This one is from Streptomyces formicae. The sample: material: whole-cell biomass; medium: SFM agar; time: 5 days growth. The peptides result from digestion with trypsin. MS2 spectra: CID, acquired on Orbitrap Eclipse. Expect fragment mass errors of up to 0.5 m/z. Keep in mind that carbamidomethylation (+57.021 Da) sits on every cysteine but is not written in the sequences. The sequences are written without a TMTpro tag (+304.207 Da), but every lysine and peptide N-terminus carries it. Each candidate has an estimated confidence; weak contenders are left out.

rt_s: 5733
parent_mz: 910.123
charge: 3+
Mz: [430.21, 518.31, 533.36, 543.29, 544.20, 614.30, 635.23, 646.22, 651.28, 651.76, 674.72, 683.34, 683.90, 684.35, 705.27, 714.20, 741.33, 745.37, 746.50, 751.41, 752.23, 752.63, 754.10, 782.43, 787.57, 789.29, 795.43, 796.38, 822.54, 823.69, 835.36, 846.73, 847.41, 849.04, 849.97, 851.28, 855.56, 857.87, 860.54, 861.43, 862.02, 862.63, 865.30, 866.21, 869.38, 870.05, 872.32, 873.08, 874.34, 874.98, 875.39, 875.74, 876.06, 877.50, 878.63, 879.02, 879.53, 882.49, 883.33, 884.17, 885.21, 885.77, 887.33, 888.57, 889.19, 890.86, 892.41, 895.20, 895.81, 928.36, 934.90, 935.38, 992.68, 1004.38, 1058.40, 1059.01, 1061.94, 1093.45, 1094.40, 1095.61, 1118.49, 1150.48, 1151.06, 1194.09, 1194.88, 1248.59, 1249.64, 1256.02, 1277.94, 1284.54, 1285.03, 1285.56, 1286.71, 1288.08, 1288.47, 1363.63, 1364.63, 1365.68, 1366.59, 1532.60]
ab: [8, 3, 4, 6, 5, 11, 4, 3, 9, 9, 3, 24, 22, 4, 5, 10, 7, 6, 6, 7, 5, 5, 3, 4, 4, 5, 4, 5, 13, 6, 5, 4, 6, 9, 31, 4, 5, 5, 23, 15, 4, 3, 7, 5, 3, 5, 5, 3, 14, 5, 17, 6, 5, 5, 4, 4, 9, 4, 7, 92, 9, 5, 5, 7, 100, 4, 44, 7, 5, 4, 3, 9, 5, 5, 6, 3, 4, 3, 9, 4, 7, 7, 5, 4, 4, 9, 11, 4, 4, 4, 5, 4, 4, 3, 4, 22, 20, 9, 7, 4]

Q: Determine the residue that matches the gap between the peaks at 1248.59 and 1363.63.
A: For a gap of 115.04, the match is aspartate (D), with residue mass 115.03.

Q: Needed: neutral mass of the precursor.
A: 2727.347 Da, found by subtracting 1.00728 from the m/z and multiplying the difference by 3.

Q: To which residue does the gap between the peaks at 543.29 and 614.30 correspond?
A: Taking the difference yields 71.01, in agreement with alanine (A), residue mass 71.04.

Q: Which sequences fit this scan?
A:
1) IDIVDWSDDPAEM(ox)VAHALSPAR, secure

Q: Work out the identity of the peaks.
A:
430.21,y4
533.36,b2
543.29,y5
614.30,y6
683.34,y13++
745.37,b4
751.41,y7
860.54,b5
861.43,b5 isotope
935.38,y17++
1248.59,b8
1363.63,b9
1364.63,b9 isotope

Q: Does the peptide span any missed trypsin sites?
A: None present.

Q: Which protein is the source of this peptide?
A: Transcription termination/antitermination protein NusA (nusA, A0A291QH72), residues 251 to 272.